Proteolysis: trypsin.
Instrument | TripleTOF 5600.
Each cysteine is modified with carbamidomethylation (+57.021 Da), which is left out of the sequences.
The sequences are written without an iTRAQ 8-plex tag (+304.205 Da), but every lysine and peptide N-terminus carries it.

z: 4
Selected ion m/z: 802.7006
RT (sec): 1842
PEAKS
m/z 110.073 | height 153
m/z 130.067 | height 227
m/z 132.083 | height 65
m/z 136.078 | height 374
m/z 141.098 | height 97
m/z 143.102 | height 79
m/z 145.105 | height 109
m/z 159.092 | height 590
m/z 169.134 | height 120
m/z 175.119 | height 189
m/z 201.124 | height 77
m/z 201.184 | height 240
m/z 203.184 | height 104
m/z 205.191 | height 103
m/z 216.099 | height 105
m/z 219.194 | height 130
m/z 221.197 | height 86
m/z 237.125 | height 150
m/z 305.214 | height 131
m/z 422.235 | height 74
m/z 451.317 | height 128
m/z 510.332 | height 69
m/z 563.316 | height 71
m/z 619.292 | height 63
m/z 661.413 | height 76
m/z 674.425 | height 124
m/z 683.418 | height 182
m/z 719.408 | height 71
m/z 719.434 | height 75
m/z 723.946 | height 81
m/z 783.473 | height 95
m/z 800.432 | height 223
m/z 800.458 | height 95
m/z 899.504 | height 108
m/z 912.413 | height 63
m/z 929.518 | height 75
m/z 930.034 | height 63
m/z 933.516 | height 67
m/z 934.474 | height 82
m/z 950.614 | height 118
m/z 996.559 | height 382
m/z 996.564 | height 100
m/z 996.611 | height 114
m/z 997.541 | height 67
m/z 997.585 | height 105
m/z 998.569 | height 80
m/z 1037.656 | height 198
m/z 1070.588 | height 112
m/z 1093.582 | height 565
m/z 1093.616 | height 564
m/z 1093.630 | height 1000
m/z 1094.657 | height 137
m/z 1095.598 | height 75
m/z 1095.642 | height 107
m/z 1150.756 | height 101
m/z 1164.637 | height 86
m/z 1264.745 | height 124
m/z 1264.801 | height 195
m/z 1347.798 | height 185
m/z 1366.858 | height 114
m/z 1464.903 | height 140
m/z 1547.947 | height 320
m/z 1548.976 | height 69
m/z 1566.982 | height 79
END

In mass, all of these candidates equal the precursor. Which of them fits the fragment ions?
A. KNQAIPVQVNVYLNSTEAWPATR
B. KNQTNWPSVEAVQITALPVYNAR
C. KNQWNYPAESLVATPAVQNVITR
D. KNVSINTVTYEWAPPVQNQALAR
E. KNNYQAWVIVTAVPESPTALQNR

KNVSINTVTYEWAPPVQNQALAR, option D. Counting the matched b and y ions gives 2 for A, 1 for B, 2 for C, 14 for D and 1 for E.

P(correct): 0.99
Interpreted peaks: {"159.09": "Imm-W", "1093.62": "y10", "996.56": "y9", "136.08": "Imm-Y", "1547.95": "b9-18", "800.43": "y7", "1037.66": "b4", "1264.80": "b6", "175.12": "y1", "1347.80": "b7-18", "683.42": "b7^2", "1464.90": "b8", "305.21": "tag ion", "674.43": "b7-18^2", "950.61": "b3", "899.50": "y8", "216.10": "int(NT)", "1150.76": "b5", "783.47": "b9^2", "1164.64": "y11", "723.95": "b8-18^2", "201.12": "int(SI)", "929.52": "b11^2", "510.33": "b4-18^2"}